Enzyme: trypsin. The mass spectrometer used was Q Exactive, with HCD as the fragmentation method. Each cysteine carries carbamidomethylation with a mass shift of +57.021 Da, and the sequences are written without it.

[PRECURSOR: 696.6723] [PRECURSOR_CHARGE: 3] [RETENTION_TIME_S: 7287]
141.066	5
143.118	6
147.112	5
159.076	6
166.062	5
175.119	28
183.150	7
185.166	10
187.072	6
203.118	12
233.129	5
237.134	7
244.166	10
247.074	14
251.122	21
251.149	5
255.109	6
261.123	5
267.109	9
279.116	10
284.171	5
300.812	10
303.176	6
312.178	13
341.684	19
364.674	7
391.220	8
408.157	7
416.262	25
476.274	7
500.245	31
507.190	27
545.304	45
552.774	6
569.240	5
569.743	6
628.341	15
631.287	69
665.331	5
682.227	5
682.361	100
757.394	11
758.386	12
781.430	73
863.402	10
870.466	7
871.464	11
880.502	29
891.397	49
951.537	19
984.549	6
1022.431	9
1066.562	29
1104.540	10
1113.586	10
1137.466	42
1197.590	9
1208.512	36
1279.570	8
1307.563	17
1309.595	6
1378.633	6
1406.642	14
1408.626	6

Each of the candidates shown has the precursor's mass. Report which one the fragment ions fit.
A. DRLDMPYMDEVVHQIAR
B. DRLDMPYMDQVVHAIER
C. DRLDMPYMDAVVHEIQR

Answer: C, DRLDMPYMDAVVHEIQR.

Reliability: 99%
Peak annotations: 159.076: int(DA-CO), 175.119: y1, 187.072: int(DA), 233.129: int(PY-CO), 237.134: int(VH), 247.074: int(DM), 255.109: b2-NH3, 261.123: int(PY), 267.109: int(HE), 303.176: y2, 341.684: y5^2+, 364.674: b6^2+, 391.220: y6^2+, 416.262: y3, 476.274: y8^2+, 500.245: b4, 507.190: int(DMPY), 545.304: y4, 569.240: b9^2+, 569.743: b9^2+ iso1, 631.287: b5, 665.331: y5-NH3, 682.361: y5, 781.430: y6, 863.402: a7, 880.502: y7, 891.397: b7, 951.537: y8, 1022.431: b8, 1066.562: y9, 1137.466: b9, 1197.590: y10, 1208.512: b10, 1307.563: b11, 1406.642: b12